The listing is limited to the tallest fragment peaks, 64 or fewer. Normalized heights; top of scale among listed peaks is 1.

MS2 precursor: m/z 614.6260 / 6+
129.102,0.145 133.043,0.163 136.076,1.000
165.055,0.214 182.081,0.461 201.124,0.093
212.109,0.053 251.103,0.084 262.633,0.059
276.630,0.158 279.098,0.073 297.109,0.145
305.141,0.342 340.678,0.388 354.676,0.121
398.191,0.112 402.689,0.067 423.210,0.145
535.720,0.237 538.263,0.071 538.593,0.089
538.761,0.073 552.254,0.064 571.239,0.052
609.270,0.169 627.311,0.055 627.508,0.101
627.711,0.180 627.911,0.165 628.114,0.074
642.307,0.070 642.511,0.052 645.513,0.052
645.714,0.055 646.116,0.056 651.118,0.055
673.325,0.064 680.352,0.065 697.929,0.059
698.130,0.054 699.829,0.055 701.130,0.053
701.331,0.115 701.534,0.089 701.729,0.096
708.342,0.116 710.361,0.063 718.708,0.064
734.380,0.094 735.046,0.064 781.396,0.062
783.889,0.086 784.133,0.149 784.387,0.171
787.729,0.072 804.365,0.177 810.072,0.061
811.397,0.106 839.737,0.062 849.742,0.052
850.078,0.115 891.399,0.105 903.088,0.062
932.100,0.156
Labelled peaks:
  136.08 immonium Y
  182.08 y1
  305.14 b5^2
  535.72 b9^2
  609.27 b5
  133.04 immonium C(cam)
  276.63 b4^2
  297.11 y2
  423.21 b3
  354.68 b6^2
  708.34 b6
  398.19 b7^2
  279.10 y2-18
  680.35 a6
  552.25 b4
  212.11 b3^2
  571.24 b10^2
Peptide: [Acetyl]-SRHEGVSC[Carbamidomethyl]DAC[Carbamidomethyl]LKGNFRGRRYKC[Carbamidomethyl]LIC[Carbamidomethyl]YDY
Confidence in the match: very likely
Alternatives: none close
PTMs: acetylation on the N-terminus, carbamidomethylation on C8, carbamidomethylation on C11, carbamidomethylation on C23 and carbamidomethylation on C26
Molecular formula: C155H240N50O47S4
Precursor mass error: +8.5 ppm
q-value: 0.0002
Residues whose order the peaks leave open: S1-H3, C8-D9, C11-Y27

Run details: The digestion used Asp-N. The instrument was Orbitrap Exploris 480, and the fragmentation method was HCD.